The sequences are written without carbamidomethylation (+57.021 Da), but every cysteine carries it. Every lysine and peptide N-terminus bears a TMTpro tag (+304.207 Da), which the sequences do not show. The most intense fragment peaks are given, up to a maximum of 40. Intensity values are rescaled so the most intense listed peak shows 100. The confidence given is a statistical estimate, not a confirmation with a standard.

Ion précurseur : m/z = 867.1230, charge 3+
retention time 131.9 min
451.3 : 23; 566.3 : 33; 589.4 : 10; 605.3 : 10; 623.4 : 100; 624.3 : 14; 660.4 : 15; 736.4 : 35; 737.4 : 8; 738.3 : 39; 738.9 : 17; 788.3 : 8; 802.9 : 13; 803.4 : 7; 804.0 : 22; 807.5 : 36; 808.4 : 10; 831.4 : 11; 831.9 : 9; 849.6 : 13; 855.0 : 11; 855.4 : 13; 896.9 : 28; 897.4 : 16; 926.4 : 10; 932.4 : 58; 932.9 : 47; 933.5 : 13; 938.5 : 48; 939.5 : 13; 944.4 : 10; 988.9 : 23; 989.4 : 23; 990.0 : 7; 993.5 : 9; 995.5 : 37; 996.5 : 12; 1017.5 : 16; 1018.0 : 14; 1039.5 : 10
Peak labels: 451.3 is y1 +K, 566.3 is y2 +D, 623.4 is y3 +G, 736.4 is y4 +L, 993.5 is y6 +WA, 802.9 is y12^2+, 831.4 is y13^2+ +G, 589.4 is b3 +NGI, 660.4 is b4 +A, 938.5 is b6 +FM, 995.5 is b7 +G, 738.3 is b12^2+, 804.0 is b13^2+ +M, 932.4 is b15^2+ +WA, 988.9 is b16^2+ +L, 1017.5 is b17^2+ +G, 605.3 is y3-H2O, 807.5 is y5 or b5, 896.9 is y14^2+ or b14^2+, 624.3 is y3 iso1, 737.4 is y4 iso1, 939.5 is b6 iso1, 996.5 is b7 iso1
Leading candidate: NGIAFMGPPSQAMWALGDK
Est. probability: 99%
PTMs: only the fixed ones; Molecular formula: C105[13C]14H185N25[15N]4O31S2; Monoisotopic mass: 2598.3584 Da; Cleavages seen: 10 of 18; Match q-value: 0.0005; Protein: Acetyl-CoA carboxylase 1 (ACACA, Q13085); Protein positions: 225-243; Protein's organism: Homo sapiens; Measured neutral mass: 2598.347 Da; Order taken from the database: N1-I3, F5-M6, P8-A12, W14-A15

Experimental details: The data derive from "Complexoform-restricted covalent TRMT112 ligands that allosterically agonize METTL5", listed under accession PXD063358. Source species: Homo sapiens. The sample: strain: Ramos; material: cells; extract: streptavidin enrichment of probe-labelled proteins (protein-directed ABPP); method: TMT multiplex, MS3, Orbitrap; multiplexed conditions: DMSO or competitors FWG-1A, FWG-1B, FWG-2A, FWG-2B (50 µM, 3 h) followed by alkyne probes FWG-3A, FWG-3B, FWG-4A, FWG-4B (10 µM, 1 h); fraction: 10. Protein cleavage by trypsin. The spectra were recorded with CID fragmentation. Fragments were measured at unit resolution, so match them within 0.5 m/z.